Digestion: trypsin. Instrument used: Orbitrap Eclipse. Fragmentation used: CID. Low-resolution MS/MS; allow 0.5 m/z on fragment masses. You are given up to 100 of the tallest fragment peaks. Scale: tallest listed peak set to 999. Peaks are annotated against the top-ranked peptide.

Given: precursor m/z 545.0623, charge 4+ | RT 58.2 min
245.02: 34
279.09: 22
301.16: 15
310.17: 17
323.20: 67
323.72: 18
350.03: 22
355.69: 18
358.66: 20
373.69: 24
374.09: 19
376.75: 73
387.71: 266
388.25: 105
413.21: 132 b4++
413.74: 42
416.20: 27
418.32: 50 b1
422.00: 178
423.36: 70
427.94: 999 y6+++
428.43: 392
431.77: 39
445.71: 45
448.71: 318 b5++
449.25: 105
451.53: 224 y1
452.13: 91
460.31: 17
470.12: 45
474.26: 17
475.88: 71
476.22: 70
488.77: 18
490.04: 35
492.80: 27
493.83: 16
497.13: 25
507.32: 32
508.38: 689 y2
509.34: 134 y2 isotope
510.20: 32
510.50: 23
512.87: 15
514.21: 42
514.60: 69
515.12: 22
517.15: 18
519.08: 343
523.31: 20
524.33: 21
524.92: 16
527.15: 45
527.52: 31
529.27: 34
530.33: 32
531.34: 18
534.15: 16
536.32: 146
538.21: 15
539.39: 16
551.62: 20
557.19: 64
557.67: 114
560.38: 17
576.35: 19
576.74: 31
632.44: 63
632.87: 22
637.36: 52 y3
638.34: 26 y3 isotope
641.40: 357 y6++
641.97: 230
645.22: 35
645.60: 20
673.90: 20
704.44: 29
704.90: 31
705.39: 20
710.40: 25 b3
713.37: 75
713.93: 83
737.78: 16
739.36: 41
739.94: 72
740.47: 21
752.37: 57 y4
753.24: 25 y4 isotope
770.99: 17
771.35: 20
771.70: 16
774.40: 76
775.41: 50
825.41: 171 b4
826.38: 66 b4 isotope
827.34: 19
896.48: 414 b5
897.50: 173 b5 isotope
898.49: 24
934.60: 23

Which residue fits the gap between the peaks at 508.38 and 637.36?
Gap: 128.98 | Match: glutamate (E) | Residue mass: 129.04

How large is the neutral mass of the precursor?
In daltons, 2176.220, from (m/z − 1.00728) × 4.

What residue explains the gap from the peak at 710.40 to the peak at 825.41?
The spacing of 115.01 matches aspartate (D), whose residue mass is 115.03.

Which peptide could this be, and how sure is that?
[TMTpro]-IEYDAPK[TMTpro]DEGK[TMTpro] (prob. 99%)

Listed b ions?
b1, b3, b4 and b5.

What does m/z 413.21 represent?
For m/z 413.21, the assignment is b4++: the first 4 residues (IEYD), charge 2+.